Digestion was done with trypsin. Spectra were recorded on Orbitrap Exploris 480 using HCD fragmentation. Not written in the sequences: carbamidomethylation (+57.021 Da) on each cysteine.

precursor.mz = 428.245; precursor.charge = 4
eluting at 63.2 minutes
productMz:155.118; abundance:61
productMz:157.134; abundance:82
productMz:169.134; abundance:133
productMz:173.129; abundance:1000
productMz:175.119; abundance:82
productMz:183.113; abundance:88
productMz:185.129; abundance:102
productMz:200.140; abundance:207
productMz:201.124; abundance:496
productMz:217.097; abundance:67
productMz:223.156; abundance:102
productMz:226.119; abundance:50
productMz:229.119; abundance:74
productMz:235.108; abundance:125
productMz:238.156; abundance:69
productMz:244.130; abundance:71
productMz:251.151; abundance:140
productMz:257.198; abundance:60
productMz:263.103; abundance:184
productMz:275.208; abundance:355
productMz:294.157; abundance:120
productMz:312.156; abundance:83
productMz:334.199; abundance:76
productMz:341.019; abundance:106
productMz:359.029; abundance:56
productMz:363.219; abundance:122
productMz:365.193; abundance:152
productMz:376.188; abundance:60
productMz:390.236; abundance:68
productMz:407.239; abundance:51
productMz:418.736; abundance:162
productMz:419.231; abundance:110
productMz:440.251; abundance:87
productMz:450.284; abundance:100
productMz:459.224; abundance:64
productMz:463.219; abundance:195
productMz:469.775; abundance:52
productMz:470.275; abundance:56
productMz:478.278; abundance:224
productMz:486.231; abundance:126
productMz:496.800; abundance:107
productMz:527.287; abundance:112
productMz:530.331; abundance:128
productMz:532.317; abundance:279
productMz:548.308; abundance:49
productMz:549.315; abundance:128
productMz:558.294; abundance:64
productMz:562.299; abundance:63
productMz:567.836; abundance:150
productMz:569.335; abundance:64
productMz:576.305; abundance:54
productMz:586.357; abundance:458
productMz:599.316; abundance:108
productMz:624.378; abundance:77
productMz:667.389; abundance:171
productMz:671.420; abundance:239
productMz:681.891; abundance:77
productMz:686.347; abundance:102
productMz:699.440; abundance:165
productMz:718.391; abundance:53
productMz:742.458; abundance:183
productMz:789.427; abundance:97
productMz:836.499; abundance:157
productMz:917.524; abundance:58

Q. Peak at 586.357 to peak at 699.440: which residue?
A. Delta = 113.083; match: leucine or isoleucine (L/I) (residue mass 113.084).

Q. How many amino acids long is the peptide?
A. Length: 16 residues.

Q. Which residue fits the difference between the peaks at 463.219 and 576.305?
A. A gap of 113.086 fits leucine or isoleucine (L/I), residue mass 113.084.

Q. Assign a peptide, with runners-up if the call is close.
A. TVFDLAAGVHLPVDKK
Confidence in the match: confident, 99%

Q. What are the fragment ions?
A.
m/z 275.21: y_2
m/z 390.24: y_3
m/z 586.36: y_5
m/z 699.44: y_6
m/z 836.50: y_7
m/z 496.80: y_9++
m/z 532.32: y_10++
m/z 567.84: y_11++
m/z 624.38: y_12++
m/z 681.89: y_13++
m/z 201.12: b_2
m/z 463.22: b_4
m/z 576.31: b_5
m/z 257.20: y_2-H2O
m/z 569.34: y_5-NH3
m/z 183.11: b_2-H2O
m/z 558.29: b_5-H2O
m/z 173.13: a_2
m/z 548.31: a_5
m/z 157.13: int LA-CO
m/z 185.13: int LA
m/z 223.16: int HL-CO
m/z 229.12: int DL
m/z 235.11: int FD-CO
m/z 244.13: int DK
m/z 251.15: int HL
m/z 263.10: int FD
m/z 294.16: int GVH
m/z 312.16: int PVD
m/z 365.19: int AGVH
m/z 376.19: int FDL
m/z 407.24: int GVHL
m/z 440.25: int PVDK